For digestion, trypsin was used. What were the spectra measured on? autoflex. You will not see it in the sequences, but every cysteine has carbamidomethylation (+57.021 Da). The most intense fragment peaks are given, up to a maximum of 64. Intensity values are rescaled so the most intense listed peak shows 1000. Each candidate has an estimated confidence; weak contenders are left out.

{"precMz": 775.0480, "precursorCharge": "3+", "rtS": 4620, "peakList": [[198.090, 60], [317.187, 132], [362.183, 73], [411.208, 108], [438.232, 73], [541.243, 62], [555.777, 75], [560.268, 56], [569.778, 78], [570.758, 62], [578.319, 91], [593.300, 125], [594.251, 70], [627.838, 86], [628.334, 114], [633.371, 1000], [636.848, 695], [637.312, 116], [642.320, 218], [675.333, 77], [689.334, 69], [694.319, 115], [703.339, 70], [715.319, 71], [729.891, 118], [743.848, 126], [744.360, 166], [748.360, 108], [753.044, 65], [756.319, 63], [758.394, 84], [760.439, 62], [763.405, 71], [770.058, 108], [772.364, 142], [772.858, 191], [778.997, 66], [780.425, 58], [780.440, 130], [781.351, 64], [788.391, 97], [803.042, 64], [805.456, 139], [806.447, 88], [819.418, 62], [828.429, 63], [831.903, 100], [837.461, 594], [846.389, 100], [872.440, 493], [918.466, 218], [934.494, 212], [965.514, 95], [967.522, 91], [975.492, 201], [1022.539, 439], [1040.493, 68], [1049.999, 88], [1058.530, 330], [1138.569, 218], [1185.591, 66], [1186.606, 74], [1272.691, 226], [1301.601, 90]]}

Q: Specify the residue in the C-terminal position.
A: R, that is, arginine.

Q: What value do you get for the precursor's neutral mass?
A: 2322.122 Da, found by subtracting 1.00728 from the m/z and multiplying the difference by 3.

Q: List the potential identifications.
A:
* PKPDYFAVGYYGQGFPTFLR | 99%

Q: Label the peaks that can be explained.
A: y5 = 633.371; y5^2+ = 317.187; y6 = 780.440; y7 = 837.461; y8 = 965.514; y9 = 1022.539; y10 = 1185.591; y10^2+ = 593.300; y12^2+ = 703.339; y14^2+ = 788.391; b4 = 438.232; b6 = 748.360; b7 = 819.418; b8 = 918.466; b9 = 975.492; b10 = 1138.569; b10^2+ = 569.778; b11 = 1301.601; b13^2+ = 743.848; b14^2+ = 772.364; y6-17 = 763.405; y13-17^2+ = 744.360; y18-18^2+ = 1040.493; b11-18^2+ = 642.320; int(PDYFA) = 594.251